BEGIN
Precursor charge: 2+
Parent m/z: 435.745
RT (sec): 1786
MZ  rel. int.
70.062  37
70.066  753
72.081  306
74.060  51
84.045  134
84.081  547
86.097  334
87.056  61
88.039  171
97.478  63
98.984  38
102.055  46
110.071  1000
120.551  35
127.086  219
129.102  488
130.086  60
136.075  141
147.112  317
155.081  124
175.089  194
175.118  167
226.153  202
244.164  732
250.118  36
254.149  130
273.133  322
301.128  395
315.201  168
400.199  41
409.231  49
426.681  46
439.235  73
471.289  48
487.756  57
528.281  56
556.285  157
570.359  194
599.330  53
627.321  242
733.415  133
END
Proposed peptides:
1. HYVGVAPK (prob. 0.99)
Monoisotopic mass: 869.4759 Da | Share of listed intensity explained: 75% | Bond coverage: 6 of 7 | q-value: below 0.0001 | Measured neutral mass: 869.475 Da | Stretches of unproven order: G4-V5
Assignments: [(110.071, "immonium H"), (70.066, "immonium P"), (244.164, "y2"), (84.081, "immonium K-NH3"), (129.102, "y1-H2O"), (301.128, "b2"), (273.133, "a2"), (147.112, "y1"), (72.081, "immonium V"), (627.321, "b6"), (226.153, "y2-H2O"), (570.359, "y6"), (315.201, "y3"), (556.285, "b5"), (136.075, "immonium Y"), (733.415, "y7"), (130.086, "y1-NH3"), (599.330, "a6"), (471.289, "y5"), (400.199, "b3")]

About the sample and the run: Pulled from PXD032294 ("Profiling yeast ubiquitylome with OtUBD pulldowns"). The specimen is from Saccharomyces cerevisiae. enzyme=trypsin. Tandem mass spectra were obtained on Q Exactive.